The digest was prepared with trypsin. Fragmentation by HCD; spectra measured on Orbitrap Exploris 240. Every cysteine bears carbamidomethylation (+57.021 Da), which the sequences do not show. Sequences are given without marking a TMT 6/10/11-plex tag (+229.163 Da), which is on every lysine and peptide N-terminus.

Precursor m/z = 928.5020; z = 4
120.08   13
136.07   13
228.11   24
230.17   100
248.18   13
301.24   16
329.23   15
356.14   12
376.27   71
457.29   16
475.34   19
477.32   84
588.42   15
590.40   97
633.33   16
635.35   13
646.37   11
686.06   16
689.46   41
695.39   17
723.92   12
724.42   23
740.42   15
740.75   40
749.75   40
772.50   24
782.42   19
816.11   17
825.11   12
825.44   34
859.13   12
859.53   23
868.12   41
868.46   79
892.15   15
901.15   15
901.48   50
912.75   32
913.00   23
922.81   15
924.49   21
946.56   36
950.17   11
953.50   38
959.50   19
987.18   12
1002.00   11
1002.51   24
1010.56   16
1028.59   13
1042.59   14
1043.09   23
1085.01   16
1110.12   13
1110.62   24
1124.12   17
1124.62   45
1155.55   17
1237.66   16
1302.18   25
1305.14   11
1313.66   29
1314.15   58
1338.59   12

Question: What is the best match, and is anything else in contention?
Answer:
- VQVEYKGETKSFYPEEVSSM(ox)VLTK, very high

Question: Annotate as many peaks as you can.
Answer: imm(F) (120.08); imm(Y) (136.07); cleaved tag (230.17); a1+ (301.24); b1+ (329.23); internal PEE (356.14); y1+ (376.27); b2+ (457.29); y2+ (477.32); y3+ (590.40); b11+++ (646.37); y4+ (689.46); b12+++ (695.39); b13+++ (749.75); y5-CH4SO+ (772.50); b15+++ (825.11); b15+++ 13C (825.44); y6-CH4SO+ (859.53); b16+++ (868.12); b16+++ 13C (868.46); b17+++ (901.15); y7-CH4SO+ (946.56); y7+ (1010.56); b12++ (1042.59); b12++ 13C (1043.09); b13++ (1124.12); b13++ 13C (1124.62); prec+++ (1237.66)